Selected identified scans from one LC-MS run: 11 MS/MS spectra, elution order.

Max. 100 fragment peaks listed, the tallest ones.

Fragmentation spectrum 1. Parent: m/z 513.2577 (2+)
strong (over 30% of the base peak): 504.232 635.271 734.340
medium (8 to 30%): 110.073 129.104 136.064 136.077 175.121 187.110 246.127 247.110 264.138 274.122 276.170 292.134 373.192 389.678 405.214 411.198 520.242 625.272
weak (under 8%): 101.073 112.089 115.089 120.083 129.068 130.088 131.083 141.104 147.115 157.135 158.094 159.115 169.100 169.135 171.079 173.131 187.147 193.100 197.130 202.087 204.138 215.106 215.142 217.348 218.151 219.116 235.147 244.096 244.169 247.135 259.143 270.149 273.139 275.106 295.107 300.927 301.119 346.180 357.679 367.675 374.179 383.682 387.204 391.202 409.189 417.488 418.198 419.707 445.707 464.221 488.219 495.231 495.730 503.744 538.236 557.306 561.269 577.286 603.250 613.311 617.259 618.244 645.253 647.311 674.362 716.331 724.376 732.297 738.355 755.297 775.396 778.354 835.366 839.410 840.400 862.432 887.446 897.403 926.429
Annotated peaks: {"y1": 175.12, "y3": 409.19, "y4": 538.24, "y5": 625.27, "y6": 738.36, "y7": 839.41, "y8": 926.43, "b2": 187.11, "y1-NH3": 158.09, "y5-CH4SO": 561.27, "y7-H2O++": 411.20, "y8-CH4SO": 862.43, "b2-H2O": 169.10, "b3-H2O": 270.15, "a2": 159.12, "imm. R-NH3": 112.09}
Candidates:
1. VSTLSEM(ox)SR	fairly confident, 90%
Order taken from the database: M7-S8

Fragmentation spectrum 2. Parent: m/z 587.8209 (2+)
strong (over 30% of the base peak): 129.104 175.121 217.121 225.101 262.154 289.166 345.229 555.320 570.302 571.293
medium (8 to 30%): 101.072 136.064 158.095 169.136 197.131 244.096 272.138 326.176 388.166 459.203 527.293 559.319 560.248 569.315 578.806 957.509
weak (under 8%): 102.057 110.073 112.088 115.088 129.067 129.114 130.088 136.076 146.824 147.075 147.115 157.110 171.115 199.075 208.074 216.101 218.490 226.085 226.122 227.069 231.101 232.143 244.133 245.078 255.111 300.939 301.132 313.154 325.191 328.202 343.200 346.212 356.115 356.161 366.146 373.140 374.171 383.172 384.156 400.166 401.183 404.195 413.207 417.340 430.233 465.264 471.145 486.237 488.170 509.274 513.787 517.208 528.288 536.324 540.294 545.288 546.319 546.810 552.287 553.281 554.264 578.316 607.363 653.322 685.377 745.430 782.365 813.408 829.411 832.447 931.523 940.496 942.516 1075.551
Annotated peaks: {"y1": 175.12, "y2": 232.14, "y3": 345.23, "y7": 931.52, "b2": 244.13, "b4": 554.26, "y1-H2O": 157.11, "y1-NH3": 158.10, "y3-NH3": 328.20, "b2-H2O": 226.12, "imm. R-NH3": 112.09, "imm. R": 129.11, "imm. Y": 136.08}
Candidates:
1. KDFYLYIGR	fairly confident, 90%
Protein's organism: Brochothrix thermosphacta
Order taken from the database: K1-D2, F3-Y4, L5-Y6

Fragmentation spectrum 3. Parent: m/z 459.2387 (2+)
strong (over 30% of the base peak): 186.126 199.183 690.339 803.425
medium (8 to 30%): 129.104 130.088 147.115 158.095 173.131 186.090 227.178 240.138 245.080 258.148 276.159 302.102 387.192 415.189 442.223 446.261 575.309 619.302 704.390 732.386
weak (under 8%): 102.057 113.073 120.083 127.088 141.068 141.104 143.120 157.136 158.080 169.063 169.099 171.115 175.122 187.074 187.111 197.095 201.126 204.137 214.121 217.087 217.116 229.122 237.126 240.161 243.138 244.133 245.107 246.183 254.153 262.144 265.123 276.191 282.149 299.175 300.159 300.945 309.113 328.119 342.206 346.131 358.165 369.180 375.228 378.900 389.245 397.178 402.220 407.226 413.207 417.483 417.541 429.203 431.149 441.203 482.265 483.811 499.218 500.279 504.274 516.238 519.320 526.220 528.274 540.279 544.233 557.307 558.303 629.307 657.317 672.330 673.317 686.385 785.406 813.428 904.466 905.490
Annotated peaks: {"y1": 147.12, "y2": 262.14, "y3": 375.23, "y4": 504.27, "y5": 619.30, "y6": 732.39, "y7": 803.43, "y7++": 402.22, "b2": 186.09, "b3": 299.18, "y1-H2O": 129.10, "y1-NH3": 130.09, "y2-H2O": 244.13, "b2-NH3": 169.06, "b3-NH3": 282.15, "b4-NH3": 397.18, "b5-NH3": 526.22, "a2": 158.10, "int. AID": 300.16, "int. IDE": 358.17, "int. AIDE": 429.20, "imm. E": 102.06}
Candidates:
1. NAIDEIDK	confident, 99%
Order taken from the database: none

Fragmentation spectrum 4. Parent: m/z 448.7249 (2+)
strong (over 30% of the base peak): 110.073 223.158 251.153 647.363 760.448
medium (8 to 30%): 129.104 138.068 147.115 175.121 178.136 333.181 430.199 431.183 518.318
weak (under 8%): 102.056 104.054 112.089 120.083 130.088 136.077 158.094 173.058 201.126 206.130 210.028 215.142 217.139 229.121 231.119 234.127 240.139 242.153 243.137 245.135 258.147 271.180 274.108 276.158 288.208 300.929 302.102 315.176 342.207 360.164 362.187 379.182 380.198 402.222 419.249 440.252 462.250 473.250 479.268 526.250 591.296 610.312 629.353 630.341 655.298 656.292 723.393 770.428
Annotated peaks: {"y1": 175.12, "y3": 379.18, "y4": 526.25, "y5": 655.30, "b3": 242.15, "y1-NH3": 158.09, "y4-CH4SO": 462.25, "y5-CH4SO": 591.30, "imm. E": 102.06, "imm. M": 104.05, "imm. R-NH3": 112.09, "imm. F": 120.08}
Candidates:
1. GAIEFGM(ox)R	fairly confident, 90%
Order taken from the database: G1-I3, G6-M7
Likely interfering peptide: HIEVMIR [z=2] - b2 251.15, y2 288.21, b3 380.20, y3 419.25, b4 479.27, y4 518.32, b5 610.31, y5 647.36, b6 723.39, y6 760.45

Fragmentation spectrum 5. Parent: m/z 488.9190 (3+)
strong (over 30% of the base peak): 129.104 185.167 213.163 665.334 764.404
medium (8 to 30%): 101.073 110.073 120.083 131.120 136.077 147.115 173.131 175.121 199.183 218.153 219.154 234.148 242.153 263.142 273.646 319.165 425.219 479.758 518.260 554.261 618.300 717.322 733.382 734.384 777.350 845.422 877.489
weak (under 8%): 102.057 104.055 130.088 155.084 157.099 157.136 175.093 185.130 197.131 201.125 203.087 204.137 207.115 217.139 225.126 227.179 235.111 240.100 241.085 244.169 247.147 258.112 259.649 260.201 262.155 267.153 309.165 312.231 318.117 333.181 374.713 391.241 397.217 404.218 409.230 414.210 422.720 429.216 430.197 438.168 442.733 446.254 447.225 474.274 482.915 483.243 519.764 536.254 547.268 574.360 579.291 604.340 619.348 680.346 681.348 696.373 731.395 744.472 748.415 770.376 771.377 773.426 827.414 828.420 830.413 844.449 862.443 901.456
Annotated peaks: {"y1": 175.12, "y2": 262.16, "y3": 425.22, "y4": 554.26, "y5": 717.32, "y6": 830.41, "y7": 901.46, "y8++": 519.76, "b7": 748.42, "b7++": 374.71, "y4-H2O": 536.25, "b4-H2O": 409.23, "b5-NH3": 547.27, "b5-H2O++": 273.65, "b6-NH3": 618.30, "b6-H2O++": 309.17, "b7-NH3": 731.40, "a1": 101.07, "precursor-H2O+++": 482.92, "precursor-NH3+++": 483.24, "imm. E": 102.06, "imm. H": 110.07, "imm. Y": 136.08}
Candidates:
1. QANLHALYEYSR	confident, 99%
Protein's organism: Leuconostoc gelidum
Order taken from the database: Q1-L4
Likely interfering peptide: VIVFAQGDK [z=2] - y1 147.12, b2 213.16, b3 312.23, y3 319.17, y4 447.23, y5 518.26, y6 665.33, y7 764.40, y8 877.49

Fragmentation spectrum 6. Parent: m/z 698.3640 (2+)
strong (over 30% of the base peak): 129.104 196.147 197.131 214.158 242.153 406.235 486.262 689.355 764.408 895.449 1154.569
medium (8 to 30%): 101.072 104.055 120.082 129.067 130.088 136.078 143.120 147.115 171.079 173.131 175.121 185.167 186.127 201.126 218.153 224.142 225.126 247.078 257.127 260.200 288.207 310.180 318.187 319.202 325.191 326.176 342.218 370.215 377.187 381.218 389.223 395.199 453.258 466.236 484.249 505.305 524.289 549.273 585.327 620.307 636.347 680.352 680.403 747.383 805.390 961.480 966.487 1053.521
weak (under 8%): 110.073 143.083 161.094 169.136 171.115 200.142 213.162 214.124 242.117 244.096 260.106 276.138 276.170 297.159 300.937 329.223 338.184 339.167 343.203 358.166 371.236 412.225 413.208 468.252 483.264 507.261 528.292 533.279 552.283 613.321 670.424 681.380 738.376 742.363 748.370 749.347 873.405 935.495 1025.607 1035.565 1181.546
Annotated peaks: {"y1": 147.12, "y2": 218.15, "y3": 319.20, "y4": 406.24, "y5": 505.31, "y6": 636.35, "y7": 764.41, "y8": 895.45, "y9": 966.49, "y10": 1053.52, "y11": 1154.57, "b2": 242.15, "b3": 343.20, "y1-H2O": 129.10, "y1-NH3": 130.09, "y2-H2O": 200.14, "y2-NH3": 201.13, "y7-NH3": 747.38, "b2-H2O": 224.14, "b2-NH3": 225.13, "b3-H2O": 325.19, "b3-NH3": 326.18, "b4-H2O": 412.23, "b4-NH3": 413.21, "b5-H2O": 483.26, "b5-NH3": 484.25, "b7-H2O": 742.36, "b8-H2O": 873.41, "a1": 101.07, "a2": 214.16, "precursor-H2O++": 689.36, "imm. M": 104.06}
Candidates:
1. QITSAMQMVSTAK	confident, 99%
Order taken from the database: Q1-I2

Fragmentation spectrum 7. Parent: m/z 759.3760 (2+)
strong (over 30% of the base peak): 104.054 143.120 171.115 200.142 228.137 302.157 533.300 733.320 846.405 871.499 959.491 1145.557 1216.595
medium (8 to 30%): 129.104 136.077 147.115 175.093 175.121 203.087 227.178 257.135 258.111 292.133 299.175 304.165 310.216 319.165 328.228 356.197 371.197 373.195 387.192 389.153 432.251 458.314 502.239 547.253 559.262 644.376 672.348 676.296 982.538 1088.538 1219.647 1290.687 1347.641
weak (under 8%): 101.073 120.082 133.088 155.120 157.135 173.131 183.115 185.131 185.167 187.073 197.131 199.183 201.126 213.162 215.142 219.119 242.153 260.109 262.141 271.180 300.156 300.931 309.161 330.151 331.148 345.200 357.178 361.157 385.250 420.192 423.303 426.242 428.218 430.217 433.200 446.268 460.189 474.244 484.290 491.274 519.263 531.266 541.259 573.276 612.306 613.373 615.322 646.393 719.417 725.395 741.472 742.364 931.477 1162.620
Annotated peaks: {"y1": 175.12, "y2": 304.17, "y4": 547.25, "y5": 676.30, "y6": 733.32, "y7": 846.41, "y8": 959.49, "y9": 1088.54, "y10": 1145.56, "y10++": 573.28, "y11": 1216.60, "y12": 1347.64, "b2": 171.12, "b3": 302.16, "b4": 373.20, "b5": 430.22, "b6": 559.26, "b7": 672.35, "a2": 143.12, "a4": 345.20, "a6": 531.27, "int. MA-CO": 175.09, "int. GE": 187.07, "int. IL-CO": 199.18, "int. MA": 203.09, "int. IL": 227.18, "int. AGE": 258.11, "int. MAG": 260.11, "int. GEI": 300.16, "int. AGEI": 371.20, "int. MAGE": 389.15, "imm. M": 104.05}
Candidates:
1. AVMAGEILGENEER	confident, 99%
Order taken from the database: A1-V2, N11-E12

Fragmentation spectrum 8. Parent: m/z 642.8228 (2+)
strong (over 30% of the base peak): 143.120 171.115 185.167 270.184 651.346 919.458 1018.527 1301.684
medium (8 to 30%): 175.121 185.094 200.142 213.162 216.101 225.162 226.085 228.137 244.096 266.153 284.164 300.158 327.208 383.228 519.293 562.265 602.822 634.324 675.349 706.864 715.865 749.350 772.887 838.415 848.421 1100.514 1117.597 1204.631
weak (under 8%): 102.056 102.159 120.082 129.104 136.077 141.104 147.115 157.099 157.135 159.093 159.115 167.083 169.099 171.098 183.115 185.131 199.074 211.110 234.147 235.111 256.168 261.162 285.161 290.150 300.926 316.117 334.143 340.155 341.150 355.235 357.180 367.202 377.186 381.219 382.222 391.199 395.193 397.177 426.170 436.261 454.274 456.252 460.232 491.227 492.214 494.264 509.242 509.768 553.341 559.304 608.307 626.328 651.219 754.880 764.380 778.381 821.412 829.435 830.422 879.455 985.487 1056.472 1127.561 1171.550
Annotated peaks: {"y1": 175.12, "y2": 290.15, "y3": 377.19, "y4": 491.23, "y5": 562.27, "y6": 675.35, "y7": 838.42, "y8": 985.49, "y9": 1100.51, "y10": 1171.55, "b2": 185.13, "b3": 300.16, "a2": 157.14, "imm. F": 120.08, "imm. Y": 136.08}
Candidates:
1. IADFYLANSDR	fairly confident, 90%
Order taken from the database: none
Likely interfering peptide: GIVLNEPSVVAVDDKTDR [z=3] - b2 171.12, b3 270.18, y3 391.20, y4 519.29, y5 634.32, y6 749.35, y7 848.42, y8 919.46, y9 1018.53, y10 1117.60, y11 1204.63, y12 1301.68

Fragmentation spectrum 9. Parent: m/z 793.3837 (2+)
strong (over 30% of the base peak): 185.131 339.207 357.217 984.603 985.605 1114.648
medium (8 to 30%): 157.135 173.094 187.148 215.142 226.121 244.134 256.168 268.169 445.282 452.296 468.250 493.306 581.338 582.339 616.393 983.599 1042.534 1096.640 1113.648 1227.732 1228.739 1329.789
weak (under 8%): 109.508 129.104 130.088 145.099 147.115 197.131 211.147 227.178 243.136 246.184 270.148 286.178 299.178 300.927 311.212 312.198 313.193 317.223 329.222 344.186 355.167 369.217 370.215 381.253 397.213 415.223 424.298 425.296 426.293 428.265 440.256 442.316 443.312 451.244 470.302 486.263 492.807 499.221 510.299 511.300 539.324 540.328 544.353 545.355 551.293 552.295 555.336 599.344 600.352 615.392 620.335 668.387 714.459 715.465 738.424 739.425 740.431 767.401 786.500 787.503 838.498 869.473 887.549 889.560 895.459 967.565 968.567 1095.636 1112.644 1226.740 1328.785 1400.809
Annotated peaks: {"y1": 147.12, "y3": 317.22, "y6": 620.34, "y7": 767.40, "y8": 895.46, "y9": 1042.53, "y1-H2O": 129.10, "y1-NH3": 130.09}
Candidates:
1. GDTNGVFQFESSGIK	fairly confident, 90%
Order taken from the database: G1-V6, E10-S12, G13-I14

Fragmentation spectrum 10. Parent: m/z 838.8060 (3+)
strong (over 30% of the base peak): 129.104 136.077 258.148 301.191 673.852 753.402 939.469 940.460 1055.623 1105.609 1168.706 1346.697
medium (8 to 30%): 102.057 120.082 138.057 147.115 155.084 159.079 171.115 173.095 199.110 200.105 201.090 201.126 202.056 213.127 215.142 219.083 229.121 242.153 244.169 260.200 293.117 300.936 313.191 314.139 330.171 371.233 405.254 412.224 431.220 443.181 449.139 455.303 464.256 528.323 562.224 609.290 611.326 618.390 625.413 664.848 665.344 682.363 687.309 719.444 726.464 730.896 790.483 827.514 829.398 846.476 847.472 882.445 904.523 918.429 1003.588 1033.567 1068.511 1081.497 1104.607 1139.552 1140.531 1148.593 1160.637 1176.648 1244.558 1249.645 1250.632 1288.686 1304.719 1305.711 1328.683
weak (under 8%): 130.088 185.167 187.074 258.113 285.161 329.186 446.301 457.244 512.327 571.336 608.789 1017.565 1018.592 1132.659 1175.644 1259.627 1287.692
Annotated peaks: {"y1": 147.12, "y2": 260.20, "y4": 446.30, "y6": 618.39, "y7": 719.44, "y8": 790.48, "y9": 904.52, "y10": 1033.57, "y11": 1148.59, "y12": 1249.65, "y13": 1346.70, "y13++": 673.85, "b5": 455.30, "b6": 512.33, "b7": 625.41, "b8": 726.46, "b9": 827.51, "b11": 1055.62, "b12": 1168.71, "y1-H2O": 129.10, "y1-NH3": 130.09, "y4-NH3++": 215.14, "y13-H2O": 1328.68, "y13-H2O++": 664.85, "y13-NH3++": 665.34, "b9-H2O++": 405.25, "b24-H2O++": 1175.64, "int. ALG": 242.15, "int. ASV": 258.15, "int. AALG": 313.19, "int. PTD": 314.14, "int. TLD": 330.17, "int. ASVI": 371.23, "int. TTLD": 431.22, "int. PTDE": 443.18, "imm. E": 102.06}
Candidates:
1. KAAALGITTLDIPTDENATTASVIK	confident, 99%
Order taken from the database: K1-L5, L10-D11, T20-A21, S22-V23
Likely interfering peptide: AM(ox)DDLKLDYYEAEGEAAFYGPK [z=3] - b2 219.08, y2 244.17, y3 301.19, b4 449.14, y4 464.26, b5 562.22, y5 611.33, y6 682.36, y7 753.40, y8 882.45, b8 918.43, y9 939.47, y10 1068.51, b9 1081.50, y11 1139.55, b10 1244.56

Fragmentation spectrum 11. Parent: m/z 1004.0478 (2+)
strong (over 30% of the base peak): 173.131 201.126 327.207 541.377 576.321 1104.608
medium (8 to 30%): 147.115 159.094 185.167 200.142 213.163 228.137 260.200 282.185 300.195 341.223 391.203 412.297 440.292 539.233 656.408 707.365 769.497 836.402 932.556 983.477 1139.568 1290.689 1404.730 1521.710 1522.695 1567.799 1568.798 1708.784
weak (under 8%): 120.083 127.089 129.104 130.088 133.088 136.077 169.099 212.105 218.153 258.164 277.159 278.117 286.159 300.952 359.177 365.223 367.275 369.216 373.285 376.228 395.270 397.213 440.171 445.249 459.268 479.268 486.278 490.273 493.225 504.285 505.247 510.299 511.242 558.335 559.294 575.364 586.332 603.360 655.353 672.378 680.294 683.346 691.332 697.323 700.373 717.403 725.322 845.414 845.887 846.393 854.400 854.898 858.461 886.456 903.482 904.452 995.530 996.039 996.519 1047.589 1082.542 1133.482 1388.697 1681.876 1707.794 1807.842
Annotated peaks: {"y1": 147.12, "y2": 260.20, "y3": 373.29, "y5": 541.38, "y6": 656.41, "y7": 769.50, "y8": 932.56, "y9": 1047.59, "y10": 1104.61, "y11": 1290.69, "y12": 1404.73, "y13": 1567.80, "b2": 213.16, "b3": 327.21, "b4": 440.29, "b5": 603.36, "b6": 717.40, "b7": 903.48, "y1-H2O": 129.10, "y1-NH3": 130.09, "b5-NH3": 586.33, "b6-NH3": 700.37, "b7-NH3": 886.46, "a2": 185.17, "a4": 412.30, "a5": 575.36, "precursor-NH3++": 995.53, "int. PA": 169.10, "int. LN-CO": 200.14, "int. LN": 228.14, "int. LY": 277.16, "int. YN": 278.12, "int. PAL": 282.19, "int. LNL": 341.22, "int. NLY": 391.20, "int. PALL": 395.27, "int. IDPA": 397.21, "int. LNLY": 504.29, "int. NLYN": 505.25, "imm. Y": 136.08, "imm. W": 159.09, "precursor-NH3++ iso1": 996.04, "y13 iso1": 1568.80}
Candidates:
1. VLNLYNWGDYIDPALLK	confident, 99%
Order taken from the database: V1-L2, P13-A14

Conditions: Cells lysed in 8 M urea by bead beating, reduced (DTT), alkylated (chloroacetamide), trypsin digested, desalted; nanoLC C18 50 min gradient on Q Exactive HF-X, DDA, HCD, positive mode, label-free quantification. Sample details: material: bacterial cells; medium: meat simulation medium; time: exponential growth phase. Enzyme used for proteolysis: trypsin. Note that the data were acquired on Q Exactive HF-X with HCD fragmentation.